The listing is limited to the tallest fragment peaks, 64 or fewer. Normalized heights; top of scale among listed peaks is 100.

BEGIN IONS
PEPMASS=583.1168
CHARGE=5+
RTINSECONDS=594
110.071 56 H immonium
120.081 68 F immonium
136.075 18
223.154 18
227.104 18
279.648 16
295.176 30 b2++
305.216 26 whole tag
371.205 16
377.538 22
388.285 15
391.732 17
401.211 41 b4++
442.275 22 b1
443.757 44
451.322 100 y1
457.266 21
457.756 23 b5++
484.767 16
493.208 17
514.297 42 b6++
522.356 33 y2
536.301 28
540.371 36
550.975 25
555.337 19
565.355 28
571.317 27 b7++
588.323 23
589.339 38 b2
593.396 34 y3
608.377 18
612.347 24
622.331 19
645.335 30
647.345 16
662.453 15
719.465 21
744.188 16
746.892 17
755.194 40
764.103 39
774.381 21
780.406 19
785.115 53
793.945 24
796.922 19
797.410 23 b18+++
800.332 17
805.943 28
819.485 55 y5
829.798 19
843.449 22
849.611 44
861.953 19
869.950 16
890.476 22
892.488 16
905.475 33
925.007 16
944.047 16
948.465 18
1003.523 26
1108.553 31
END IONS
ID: [TMTpro]-HFPDILNM[Oxidation]PSELQHLPEAAK[TMTpro] (very strong, 99%)
Molecular formula: C119[13C]14H209N29[15N]4O37S | Theoretical neutral mass: 2910.5559 Da | Intensity explained: 35% | Backbone bonds with an ion: 10 of 19 | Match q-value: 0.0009 | Protein match: Disheveled-associated activator of morphogenesis 2 (DAAM2, Q86T65) | Protein positions: 852-871 | Species: Homo sapiens | Residues whose order the peaks leave open: P3-D4, M8-L15, P16-E17

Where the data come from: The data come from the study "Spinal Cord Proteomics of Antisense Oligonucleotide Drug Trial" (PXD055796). The sample derives from Homo sapiens. Conditions of this sample: run type: fraction series; material: spinal cord tissue; extract: high-pH reversed-phase peptide fraction; fraction: 05. Proteins were cut into peptides with trypsin. Note that the data were acquired on Orbitrap Astral with HCD fragmentation.